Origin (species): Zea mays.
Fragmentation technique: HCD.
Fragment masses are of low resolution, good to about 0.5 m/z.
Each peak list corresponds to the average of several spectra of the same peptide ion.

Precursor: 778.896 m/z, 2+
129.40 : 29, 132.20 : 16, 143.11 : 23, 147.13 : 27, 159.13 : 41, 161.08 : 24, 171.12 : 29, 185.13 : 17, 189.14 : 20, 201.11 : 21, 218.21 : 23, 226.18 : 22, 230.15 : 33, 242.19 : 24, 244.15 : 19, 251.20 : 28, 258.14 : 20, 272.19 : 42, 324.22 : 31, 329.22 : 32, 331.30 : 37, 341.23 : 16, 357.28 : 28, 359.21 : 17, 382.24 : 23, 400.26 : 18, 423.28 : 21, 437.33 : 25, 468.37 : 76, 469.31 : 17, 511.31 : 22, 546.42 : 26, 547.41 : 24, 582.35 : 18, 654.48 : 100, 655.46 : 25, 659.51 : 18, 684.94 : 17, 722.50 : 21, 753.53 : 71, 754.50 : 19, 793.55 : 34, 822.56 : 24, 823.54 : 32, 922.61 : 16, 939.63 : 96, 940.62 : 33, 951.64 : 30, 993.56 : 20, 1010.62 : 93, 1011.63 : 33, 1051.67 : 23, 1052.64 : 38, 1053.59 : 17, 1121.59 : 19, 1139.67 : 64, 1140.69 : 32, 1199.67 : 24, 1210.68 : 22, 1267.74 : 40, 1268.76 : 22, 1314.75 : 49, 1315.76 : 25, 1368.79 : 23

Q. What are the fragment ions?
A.
- y1, 147.13
- immonium W, 159.13
- a2, 161.08
- b2-H2O, 171.12
- b2, 189.14
- y2, 218.21
- b3-H2O, 272.19
- b4-H2O, 329.22
- y3, 331.30
- b5-H2O, 400.26
- y4, 468.37
- y4 isotope, 469.31
- y5, 654.48
- y5 isotope, 655.46
- y12++, 684.94
- y6, 753.53
- y6 isotope, 754.50
- y7-NH3, 922.61
- y7, 939.63
- y7 isotope, 940.62
- y8-NH3, 993.56
- y8, 1010.62
- y8 isotope, 1011.63
- y9, 1139.67
- y9 isotope, 1140.69
- y10, 1210.68
- y11, 1267.74
- y11 isotope, 1268.76
- y12, 1368.79

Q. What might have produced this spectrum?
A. STTGAEAWVWHLAK 0.99

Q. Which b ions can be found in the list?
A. b2.